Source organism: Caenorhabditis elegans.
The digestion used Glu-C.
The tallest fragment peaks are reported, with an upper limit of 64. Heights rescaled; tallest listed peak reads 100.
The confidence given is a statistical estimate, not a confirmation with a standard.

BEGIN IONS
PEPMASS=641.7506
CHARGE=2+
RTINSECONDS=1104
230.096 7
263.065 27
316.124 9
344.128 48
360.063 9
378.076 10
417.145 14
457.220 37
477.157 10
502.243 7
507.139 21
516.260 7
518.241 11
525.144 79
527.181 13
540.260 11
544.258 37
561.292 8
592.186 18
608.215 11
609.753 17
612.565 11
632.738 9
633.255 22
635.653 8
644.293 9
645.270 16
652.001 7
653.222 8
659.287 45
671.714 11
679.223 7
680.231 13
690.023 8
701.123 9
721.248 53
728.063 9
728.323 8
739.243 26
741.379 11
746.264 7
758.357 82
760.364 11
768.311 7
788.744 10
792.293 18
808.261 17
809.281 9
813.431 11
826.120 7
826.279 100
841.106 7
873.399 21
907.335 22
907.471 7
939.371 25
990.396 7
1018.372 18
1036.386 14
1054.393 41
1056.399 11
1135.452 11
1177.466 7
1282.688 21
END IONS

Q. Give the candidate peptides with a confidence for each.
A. DIDLSDVDM[Oxidation]DE 0.99

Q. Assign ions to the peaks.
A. {"y4": 525.14, "y6": 739.24, "y7": 826.28, "y8": 939.37, "y9": 1054.39, "b5": 544.26, "b6": 659.29, "b7": 758.36, "b8": 873.40, "b10": 1135.45, "y4-18": 507.14, "y6-18": 721.25, "y7-18": 808.26, "y9-64": 990.40, "y9-18": 1036.39, "precursor-64(2+)": 609.75, "precursor-18(2+)": 632.74}

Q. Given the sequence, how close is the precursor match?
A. The theoretical value, m/z 641.7532, yields a relative error of -4.0 ppm.

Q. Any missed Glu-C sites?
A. No site was missed.

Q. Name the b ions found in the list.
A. b5, b6, b7, b8 and b10.

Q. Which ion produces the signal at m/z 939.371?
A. That's y8 at m/z 939.371, in other words the last 8 residues (LSDVDMDE), charge 1+.